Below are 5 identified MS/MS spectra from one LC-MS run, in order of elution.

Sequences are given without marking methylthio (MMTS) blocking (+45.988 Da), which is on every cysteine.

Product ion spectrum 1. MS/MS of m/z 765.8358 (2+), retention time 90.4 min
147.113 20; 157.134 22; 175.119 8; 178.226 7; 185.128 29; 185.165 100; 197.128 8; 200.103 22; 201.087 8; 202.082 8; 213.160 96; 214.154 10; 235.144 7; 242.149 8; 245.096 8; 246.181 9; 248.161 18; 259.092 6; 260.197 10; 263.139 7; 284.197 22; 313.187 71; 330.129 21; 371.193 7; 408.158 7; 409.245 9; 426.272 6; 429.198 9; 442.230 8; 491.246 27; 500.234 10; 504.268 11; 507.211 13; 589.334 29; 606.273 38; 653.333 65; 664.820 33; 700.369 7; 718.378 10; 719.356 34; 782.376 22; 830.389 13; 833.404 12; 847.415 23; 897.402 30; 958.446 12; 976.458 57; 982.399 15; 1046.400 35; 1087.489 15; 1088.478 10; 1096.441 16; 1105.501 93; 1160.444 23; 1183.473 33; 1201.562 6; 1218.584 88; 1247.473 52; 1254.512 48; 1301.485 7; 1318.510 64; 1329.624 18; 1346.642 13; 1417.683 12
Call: VLASNCDEPM(ox)YVK
Probability correct: 95%
Runners-up: VLASNCDEP(ox)MYVK [5%]
Modifications: oxidation on M10
Error: +0.4 ppm
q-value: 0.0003
Source protein: Small ribosomal subunit protein eS12 (Rps12, P63323)
Ions assigned for the leading candidate:
147.113 20 "y1"; 157.134 22 "unassigned"; 175.119 8 "unassigned"; 178.226 7 "unassigned"; 185.128 29 "unassigned"; 185.165 100 "a2"; 197.128 8 "unassigned"; 200.103 22 "unassigned"; 201.087 8 "unassigned"; 202.082 8 "unassigned"; 213.160 96 "b2"; 214.154 10 "unassigned"; 235.144 7 "unassigned"; 242.149 8 "unassigned"; 245.096 8 "unassigned"; 246.181 9 "y2"; 248.161 18 "unassigned"; 259.092 6 "unassigned"; 260.197 10 "unassigned"; 263.139 7 "unassigned"; 284.197 22 "b3"; 313.187 71 "unassigned"; 330.129 21 "unassigned"; 371.193 7 "unassigned"; 408.158 7 "internal PM(ox)Y"; 409.245 9 "y3"; 426.272 6 "unassigned"; 429.198 9 "unassigned"; 442.230 8 "unassigned"; 491.246 27 "unassigned"; 500.234 10 "unassigned"; 504.268 11 "unassigned"; 507.211 13 "unassigned"; 589.334 29 "y5-CH4SO"; 606.273 38 "unassigned"; 653.333 65 "y5"; 664.820 33 "unassigned"; 700.369 7 "unassigned"; 718.378 10 "y6-CH4SO"; 719.356 34 "unassigned"; 782.376 22 "y6"; 830.389 13 "unassigned"; 833.404 12 "y7-CH4SO"; 847.415 23 "unassigned"; 897.402 30 "y7"; 958.446 12 "unassigned"; 976.458 57 "unassigned"; 982.399 15 "y8-CH4SO"; 1046.400 35 "y8"; 1087.489 15 "unassigned"; 1088.478 10 "unassigned"; 1096.441 16 "y9-CH4SO"; 1105.501 93 "unassigned"; 1160.444 23 "y9"; 1183.473 33 "y10-CH4SO"; 1201.562 6 "unassigned"; 1218.584 88 "unassigned"; 1247.473 52 "y10"; 1254.512 48 "y11-CH4SO"; 1301.485 7 "y11-NH3"; 1318.510 64 "y11"; 1329.624 18 "unassigned"; 1346.642 13 "unassigned"; 1417.683 12 "unassigned"

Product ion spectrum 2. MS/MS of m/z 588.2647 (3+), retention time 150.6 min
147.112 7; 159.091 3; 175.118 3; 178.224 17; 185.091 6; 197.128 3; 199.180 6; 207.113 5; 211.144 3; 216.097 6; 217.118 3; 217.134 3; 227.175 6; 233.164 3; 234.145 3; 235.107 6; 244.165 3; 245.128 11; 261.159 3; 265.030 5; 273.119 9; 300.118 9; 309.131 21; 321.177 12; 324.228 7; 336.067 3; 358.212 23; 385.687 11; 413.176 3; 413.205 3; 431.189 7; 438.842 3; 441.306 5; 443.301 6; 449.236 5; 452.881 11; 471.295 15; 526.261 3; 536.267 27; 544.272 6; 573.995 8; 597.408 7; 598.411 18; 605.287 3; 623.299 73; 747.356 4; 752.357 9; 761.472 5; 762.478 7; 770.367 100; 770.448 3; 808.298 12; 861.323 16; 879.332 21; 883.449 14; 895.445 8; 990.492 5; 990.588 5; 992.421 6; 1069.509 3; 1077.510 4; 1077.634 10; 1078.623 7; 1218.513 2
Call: SGQSALCDALFSSQSSK picked at isotope +1
Probability correct: 99%
Modifications: only the fixed ones
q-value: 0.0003
Source protein: E3 SUMO-protein ligase RanBP2 (Ranbp2, Q9ERU9)
Ions assigned:
147.112 7 "y1"; 159.091 3 "unassigned"; 175.118 3 "unassigned"; 178.224 17 "unassigned"; 185.091 6 "unassigned"; 197.128 3 "unassigned"; 199.180 6 "unassigned"; 207.113 5 "internal FS-CO"; 211.144 3 "unassigned"; 216.097 6 "internal QS"; 217.118 3 "y2-NH3"; 217.134 3 "unassigned"; 227.175 6 "unassigned"; 233.164 3 "internal LF-CO"; 234.145 3 "y2"; 235.107 6 "internal FS"; 244.165 3 "unassigned"; 245.128 11 "unassigned"; 261.159 3 "internal LF"; 265.030 5 "internal CD"; 273.119 9 "b3"; 300.118 9 "unassigned"; 309.131 21 "unassigned"; 321.177 12 "y3"; 324.228 7 "unassigned"; 336.067 3 "internal CDA"; 358.212 23 "unassigned"; 385.687 11 "y7²⁺"; 413.176 3 "b5-H2O"; 413.205 3 "unassigned"; 431.189 7 "b5"; 438.842 3 "unassigned"; 441.306 5 "unassigned"; 443.301 6 "unassigned"; 449.236 5 "y4"; 452.881 11 "unassigned"; 471.295 15 "unassigned"; 526.261 3 "b6-H2O"; 536.267 27 "y5"; 544.272 6 "b6"; 573.995 8 "unassigned"; 597.408 7 "unassigned"; 598.411 18 "unassigned"; 605.287 3 "y6-H2O"; 623.299 73 "y6"; 747.356 4 "unassigned"; 752.357 9 "y7-H2O"; 761.472 5 "unassigned"; 762.478 7 "unassigned"; 770.367 100 "y7"; 770.448 3 "unassigned"; 808.298 12 "b8"; 861.323 16 "b9-H2O"; 879.332 21 "b9"; 883.449 14 "y8"; 895.445 8 "unassigned"; 990.492 5 "unassigned"; 990.588 5 "unassigned"; 992.421 6 "b10"; 1069.509 3 "y10"; 1077.510 4 "unassigned"; 1077.634 10 "unassigned"; 1078.623 7 "unassigned"; 1218.513 2 "y11"

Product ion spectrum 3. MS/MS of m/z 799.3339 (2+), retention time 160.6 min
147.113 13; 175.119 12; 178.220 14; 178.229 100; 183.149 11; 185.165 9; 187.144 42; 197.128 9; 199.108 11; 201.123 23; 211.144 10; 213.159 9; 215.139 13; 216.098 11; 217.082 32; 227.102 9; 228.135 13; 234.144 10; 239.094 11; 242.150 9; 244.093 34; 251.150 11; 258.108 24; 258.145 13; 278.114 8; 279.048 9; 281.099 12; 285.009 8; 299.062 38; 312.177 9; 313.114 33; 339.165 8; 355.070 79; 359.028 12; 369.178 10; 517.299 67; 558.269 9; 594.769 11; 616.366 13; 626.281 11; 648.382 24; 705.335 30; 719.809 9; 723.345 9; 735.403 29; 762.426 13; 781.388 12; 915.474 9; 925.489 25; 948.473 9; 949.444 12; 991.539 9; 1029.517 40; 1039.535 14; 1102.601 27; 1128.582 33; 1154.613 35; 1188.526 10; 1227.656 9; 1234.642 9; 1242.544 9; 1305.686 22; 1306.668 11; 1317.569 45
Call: LHGLNINYNCEIC
Probability correct: 90%
Modifications: only the fixed ones
Error: -1.5 ppm
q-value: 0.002
Source protein: Splicing factor 3A subunit 3 (Sf3a3, Q9D554)
Ions assigned:
147.113 13 "unassigned"; 175.119 12 "unassigned"; 178.220 14 "unassigned"; 178.229 100 "unassigned"; 183.149 11 "unassigned"; 185.165 9 "unassigned"; 187.144 42 "unassigned"; 197.128 9 "unassigned"; 199.108 11 "unassigned"; 201.123 23 "unassigned"; 211.144 10 "unassigned"; 213.159 9 "unassigned"; 215.139 13 "unassigned"; 216.098 11 "unassigned"; 217.082 32 "unassigned"; 227.102 9 "unassigned"; 228.135 13 "unassigned"; 234.144 10 "unassigned"; 239.094 11 "unassigned"; 242.150 9 "unassigned"; 244.093 34 "unassigned"; 251.150 11 "b2"; 258.108 24 "unassigned"; 258.145 13 "unassigned"; 278.114 8 "unassigned"; 279.048 9 "unassigned"; 281.099 12 "y2"; 285.009 8 "unassigned"; 299.062 38 "unassigned"; 312.177 9 "unassigned"; 313.114 33 "unassigned"; 339.165 8 "unassigned"; 355.070 79 "unassigned"; 359.028 12 "unassigned"; 369.178 10 "unassigned"; 517.299 67 "unassigned"; 558.269 9 "unassigned"; 594.769 11 "b10²⁺"; 616.366 13 "unassigned"; 626.281 11 "unassigned"; 648.382 24 "b6"; 705.335 30 "unassigned"; 719.809 9 "unassigned"; 723.345 9 "unassigned"; 735.403 29 "unassigned"; 762.426 13 "b7"; 781.388 12 "unassigned"; 915.474 9 "unassigned"; 925.489 25 "b8"; 948.473 9 "unassigned"; 949.444 12 "unassigned"; 991.539 9 "unassigned"; 1029.517 40 "unassigned"; 1039.535 14 "b9"; 1102.601 27 "unassigned"; 1128.582 33 "unassigned"; 1154.613 35 "unassigned"; 1188.526 10 "b10"; 1227.656 9 "unassigned"; 1234.642 9 "unassigned"; 1242.544 9 "unassigned"; 1305.686 22 "unassigned"; 1306.668 11 "unassigned"; 1317.569 45 "b11"

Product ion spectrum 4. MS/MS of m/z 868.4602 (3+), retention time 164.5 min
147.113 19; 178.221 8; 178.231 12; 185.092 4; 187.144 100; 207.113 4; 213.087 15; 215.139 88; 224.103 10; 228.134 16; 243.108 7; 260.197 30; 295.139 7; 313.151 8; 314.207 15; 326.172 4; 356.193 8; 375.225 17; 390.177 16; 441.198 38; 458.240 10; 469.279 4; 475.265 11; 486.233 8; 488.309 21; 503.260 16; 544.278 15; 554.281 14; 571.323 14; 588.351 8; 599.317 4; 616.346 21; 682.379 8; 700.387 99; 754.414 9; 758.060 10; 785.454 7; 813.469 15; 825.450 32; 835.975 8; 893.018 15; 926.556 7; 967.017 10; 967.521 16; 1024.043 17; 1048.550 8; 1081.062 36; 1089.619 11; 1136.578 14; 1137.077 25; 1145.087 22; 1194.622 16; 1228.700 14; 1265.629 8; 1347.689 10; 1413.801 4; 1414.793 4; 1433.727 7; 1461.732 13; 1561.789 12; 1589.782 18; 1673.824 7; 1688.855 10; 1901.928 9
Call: TLVQNNCLTRPNIYLIPDIDLK picked at isotope +1
Probability correct: 99%
Modifications: only the fixed ones
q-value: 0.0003
Source protein: SWI/SNF complex subunit SMARCC1 (Smarcc1, P97496)
Ions assigned:
147.113 19 "y1"; 178.221 8 "unassigned"; 178.231 12 "unassigned"; 185.092 4 "internal PD-CO"; 187.144 100 "a2"; 207.113 4 "unassigned"; 213.087 15 "internal PD"; 215.139 88 "b2"; 224.103 10 "unassigned"; 228.134 16 "internal VQ"; 243.108 7 "internal QN"; 260.197 30 "y2"; 295.139 7 "unassigned"; 313.151 8 "unassigned"; 314.207 15 "b3"; 326.172 4 "internal IPD"; 356.193 8 "unassigned"; 375.225 17 "y3"; 390.177 16 "unassigned"; 441.198 38 "internal PDID"; 458.240 10 "unassigned"; 469.279 4 "unassigned"; 475.265 11 "unassigned"; 486.233 8 "unassigned"; 488.309 21 "y4"; 503.260 16 "unassigned"; 544.278 15 "unassigned"; 554.281 14 "internal PDIDL"; 571.323 14 "unassigned"; 588.351 8 "unassigned"; 599.317 4 "unassigned"; 616.346 21 "unassigned"; 682.379 8 "y6-H2O"; 700.387 99 "y6"; 754.414 9 "unassigned"; 758.060 10 "unassigned"; 785.454 7 "y13²⁺"; 813.469 15 "y7"; 825.450 32 "unassigned"; 835.975 8 "y14²⁺"; 893.018 15 "unassigned"; 926.556 7 "y8"; 967.017 10 "y16²⁺"; 967.521 16 "y16²⁺ 13C"; 1024.043 17 "y17²⁺"; 1048.550 8 "unassigned"; 1081.062 36 "y18²⁺"; 1089.619 11 "y9"; 1136.578 14 "y19-NH3²⁺"; 1137.077 25 "y19-NH3²⁺ 13C"; 1145.087 22 "y19²⁺"; 1194.622 16 "y20²⁺"; 1228.700 14 "unassigned"; 1265.629 8 "unassigned"; 1347.689 10 "unassigned"; 1413.801 4 "y12"; 1414.793 4 "y12 13C"; 1433.727 7 "unassigned"; 1461.732 13 "unassigned"; 1561.789 12 "unassigned"; 1589.782 18 "unassigned"; 1673.824 7 "unassigned"; 1688.855 10 "unassigned"; 1901.928 9 "unassigned"

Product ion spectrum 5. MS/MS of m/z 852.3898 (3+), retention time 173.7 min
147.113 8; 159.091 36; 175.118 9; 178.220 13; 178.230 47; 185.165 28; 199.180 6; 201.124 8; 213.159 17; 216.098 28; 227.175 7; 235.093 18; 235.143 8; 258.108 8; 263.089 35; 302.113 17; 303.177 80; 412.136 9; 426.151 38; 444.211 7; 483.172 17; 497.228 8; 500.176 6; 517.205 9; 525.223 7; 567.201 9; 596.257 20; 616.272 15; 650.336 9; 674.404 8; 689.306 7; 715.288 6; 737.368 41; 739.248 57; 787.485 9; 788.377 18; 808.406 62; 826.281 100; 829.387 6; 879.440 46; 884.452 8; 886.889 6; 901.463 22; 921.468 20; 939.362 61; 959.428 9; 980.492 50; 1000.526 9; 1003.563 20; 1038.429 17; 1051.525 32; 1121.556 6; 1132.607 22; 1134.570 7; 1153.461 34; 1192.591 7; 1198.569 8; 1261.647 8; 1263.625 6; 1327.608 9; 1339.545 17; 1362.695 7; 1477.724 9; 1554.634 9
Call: LVSASTDNIVSQWDVLSGDCDQR picked at isotope +1
Probability correct: 99%
Modifications: only the fixed ones
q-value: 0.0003
Source protein: Retinoblastoma-binding protein 5 (Rbbp5, Q8BX09)
Ions assigned:
147.113 8 "unassigned"; 159.091 36 "imm. W"; 175.118 9 "y1"; 178.220 13 "unassigned"; 178.230 47 "unassigned"; 185.165 28 "a2"; 199.180 6 "unassigned"; 201.124 8 "internal LS"; 213.159 17 "b2"; 216.098 28 "internal SQ"; 227.175 7 "unassigned"; 235.093 18 "unassigned"; 235.143 8 "unassigned"; 258.108 8 "unassigned"; 263.089 35 "unassigned"; 302.113 17 "internal WD"; 303.177 80 "y2"; 412.136 9 "unassigned"; 426.151 38 "unassigned"; 444.211 7 "internal TDNI"; 483.172 17 "unassigned"; 497.228 8 "unassigned"; 500.176 6 "unassigned"; 517.205 9 "internal SQWD"; 525.223 7 "unassigned"; 567.201 9 "y4"; 596.257 20 "unassigned"; 616.272 15 "unassigned"; 650.336 9 "unassigned"; 674.404 8 "unassigned"; 689.306 7 "unassigned"; 715.288 6 "unassigned"; 737.368 41 "unassigned"; 739.248 57 "y6"; 787.485 9 "unassigned"; 788.377 18 "b8"; 808.406 62 "unassigned"; 826.281 100 "y7"; 829.387 6 "unassigned"; 879.440 46 "unassigned"; 884.452 8 "unassigned"; 886.889 6 "unassigned"; 901.463 22 "b9"; 921.468 20 "unassigned"; 939.362 61 "y8"; 959.428 9 "unassigned"; 980.492 50 "unassigned"; 1000.526 9 "b10"; 1003.563 20 "unassigned"; 1038.429 17 "y9"; 1051.525 32 "unassigned"; 1121.556 6 "unassigned"; 1132.607 22 "unassigned"; 1134.570 7 "unassigned"; 1153.461 34 "y10"; 1192.591 7 "unassigned"; 1198.569 8 "unassigned"; 1261.647 8 "unassigned"; 1263.625 6 "unassigned"; 1327.608 9 "unassigned"; 1339.545 17 "y11"; 1362.695 7 "unassigned"; 1477.724 9 "unassigned"; 1554.634 9 "y13"

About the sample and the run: Source species: Mus musculus. Anti-FLAG M2 co-immunoprecipitation from nuclear extracts of Tbl1x-3xFlag trophoblast stem cells; on-bead trypsin/LysC digestion; nano RSLC coupled to Orbitrap Fusion Lumos or Q Exactive HF. Conditions of this sample: strain: TSGFP trophoblast stem cell line; material: trophoblast stem cells; genotype: Tbl1x-3xFlag overexpression; treatment: PD0325901; dose: 3 µM; extract: anti-FLAG co-immunoprecipitation of nuclear extract, on-bead digest; method: Orbitrap Fusion Lumos. Digestion protease: trypsin. The technique used to fragment the peptides was HCD.